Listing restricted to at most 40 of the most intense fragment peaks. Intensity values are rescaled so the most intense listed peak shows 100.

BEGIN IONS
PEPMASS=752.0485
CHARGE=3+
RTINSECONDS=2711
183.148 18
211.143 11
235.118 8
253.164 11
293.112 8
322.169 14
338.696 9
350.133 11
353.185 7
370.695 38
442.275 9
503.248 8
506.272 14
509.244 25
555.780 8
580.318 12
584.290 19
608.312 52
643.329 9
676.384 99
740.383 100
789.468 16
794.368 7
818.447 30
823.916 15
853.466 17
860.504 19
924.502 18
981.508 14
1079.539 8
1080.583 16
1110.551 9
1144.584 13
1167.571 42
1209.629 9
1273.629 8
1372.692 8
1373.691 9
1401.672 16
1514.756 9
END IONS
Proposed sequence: GVTHNVPIYEGYALPHAIM[Oxidation]R
Assignment confidence: 0.99
Monoisotopic mass: 2253.1365 Da
Measured neutral mass: 2253.124 Da
Explained peaks:
ion	m/z
internal PI-CO	183.148
internal PI	211.143
internal PH	235.118
internal YE	293.112
y5²⁺	322.169
y6-CH4SO²⁺	338.696
internal YEG	350.133
b7²⁺	353.185
y6²⁺	370.695
y4-CH4SO	442.275
internal PIYE	503.248
y4	506.272
b5	509.244
b10²⁺	555.780
a6	580.318
b11²⁺	584.290
b6	608.312
y5	643.329
y6-CH4SO	676.384
y6	740.383
y7-CH4SO	789.468
b8	818.447
y14²⁺	823.916
y7	853.466
y8-CH4SO	860.504
y8	924.502
b9	981.508
y10-CH4SO	1080.583
b10	1110.551
y10	1144.584
b11	1167.571
y11-CH4SO	1209.629
y11	1273.629
y12-CH4SO	1372.692
y12-CH4SO isotope	1373.691
b13	1401.672
b14	1514.756

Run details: Sample source (organism): Mus musculus. The study asks how the Rac-GEF Tiam1 controls neutrophil adhesion, migration and effector responses. Proteins binding nucleotide-free GST-Rac1-G15A were pulled down from fMLP-stimulated wild type and Tiam1 knockout mouse neutrophils and identified by mass spectrometry. Sample conditions: material: neutrophils; treatment: fMLP; bait GST-Rac1-G15A; extract: GST-Rac1-G15A pull-down, high-pH reversed-phase fractions. Peptides were generated by digestion with trypsin. Recorded with HCD fragmentation (instrument: Orbitrap Fusion Lumos).